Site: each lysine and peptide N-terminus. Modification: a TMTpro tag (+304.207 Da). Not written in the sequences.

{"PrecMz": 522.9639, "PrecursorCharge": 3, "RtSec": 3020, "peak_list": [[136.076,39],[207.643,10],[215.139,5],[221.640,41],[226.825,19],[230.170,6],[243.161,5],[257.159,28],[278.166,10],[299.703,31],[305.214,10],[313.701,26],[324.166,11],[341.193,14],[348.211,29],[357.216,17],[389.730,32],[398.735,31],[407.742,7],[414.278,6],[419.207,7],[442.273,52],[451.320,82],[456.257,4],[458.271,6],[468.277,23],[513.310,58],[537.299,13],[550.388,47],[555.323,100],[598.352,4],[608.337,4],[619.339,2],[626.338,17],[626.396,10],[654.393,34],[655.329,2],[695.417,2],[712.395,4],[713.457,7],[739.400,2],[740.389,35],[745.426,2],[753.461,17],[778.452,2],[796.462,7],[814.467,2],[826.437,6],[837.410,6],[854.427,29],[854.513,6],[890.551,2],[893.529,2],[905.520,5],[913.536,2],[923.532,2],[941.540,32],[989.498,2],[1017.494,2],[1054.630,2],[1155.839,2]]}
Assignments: imm. Y 136.076 | intact tag 305.214 | y1 451.320 | b1 468.277 | b2-H2O 537.299 | y2 550.388 | a3 598.352 | b3-H2O 608.337 | a4 712.395 | y3 713.457 | b4 740.389 | a5 826.437 | b5-NH3 837.410 | b5 854.427 | y5 941.540 | a6 989.498 | b6 1017.494
Peptide candidates:
- YSANNYVK | high, 99%
Molecular formula: C59[13C]14H113N13[15N]4O20
Theoretical neutral mass: 1565.8699 Da
Intensity explained: 34%
Cleavages seen: 6 of 7
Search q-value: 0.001
Stretches of unproven order: S2-A3

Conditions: enzyme=trypsin. The peptides were measured on Orbitrap Fusion Lumos.